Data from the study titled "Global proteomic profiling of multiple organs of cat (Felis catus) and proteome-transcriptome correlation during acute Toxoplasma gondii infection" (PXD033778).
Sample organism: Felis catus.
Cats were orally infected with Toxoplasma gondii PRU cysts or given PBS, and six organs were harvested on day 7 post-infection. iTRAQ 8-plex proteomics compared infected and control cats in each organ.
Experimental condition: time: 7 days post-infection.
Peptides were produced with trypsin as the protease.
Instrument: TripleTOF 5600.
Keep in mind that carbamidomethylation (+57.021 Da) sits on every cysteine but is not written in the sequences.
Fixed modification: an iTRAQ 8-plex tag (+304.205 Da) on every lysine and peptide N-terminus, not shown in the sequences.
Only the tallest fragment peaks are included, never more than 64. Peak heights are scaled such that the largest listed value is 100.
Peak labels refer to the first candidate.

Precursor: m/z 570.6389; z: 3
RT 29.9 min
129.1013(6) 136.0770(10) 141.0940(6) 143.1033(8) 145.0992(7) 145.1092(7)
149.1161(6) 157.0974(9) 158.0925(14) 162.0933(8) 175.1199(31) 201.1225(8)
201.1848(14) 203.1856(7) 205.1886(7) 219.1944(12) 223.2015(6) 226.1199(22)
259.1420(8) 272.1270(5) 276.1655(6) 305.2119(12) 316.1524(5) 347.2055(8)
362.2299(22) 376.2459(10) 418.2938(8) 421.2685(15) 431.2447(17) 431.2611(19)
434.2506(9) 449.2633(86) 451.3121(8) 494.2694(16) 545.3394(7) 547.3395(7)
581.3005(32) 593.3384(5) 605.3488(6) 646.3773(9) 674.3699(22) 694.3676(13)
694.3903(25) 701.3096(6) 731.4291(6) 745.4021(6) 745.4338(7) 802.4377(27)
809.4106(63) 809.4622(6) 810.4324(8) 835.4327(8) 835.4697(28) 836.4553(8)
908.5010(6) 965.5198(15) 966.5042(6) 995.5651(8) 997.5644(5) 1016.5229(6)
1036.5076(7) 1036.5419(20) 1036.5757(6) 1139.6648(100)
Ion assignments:
129.1013  internal GV-CO
157.0974  internal GV
158.0925  y1-NH3
175.1199  y1
201.1225  internal LS
259.1420  y2-NH3
276.1655  y2
305.2119  whole tag
347.2055  y3
362.2299  b1
421.2685  a2
431.2611  b2-H2O
449.2633  b2
494.2694  y4
581.3005  y5
646.3773  a4
674.3699  b4
694.3903  y6
745.4021  b5
802.4377  b6
809.4106  y7
908.5010  y8
965.5198  y9
1016.5229  b8
1036.5419  y10
Hits:
#1 GSPQAGVDLSFATR | 0.99
Modified residues: only the fixed ones; Theoretical neutral mass: 1708.9051 Da; Mass error: -6.0 ppm; Bond coverage: 12 of 13; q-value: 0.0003; Organism: Felis catus; Residues whose order the peaks leave open: P3-Q4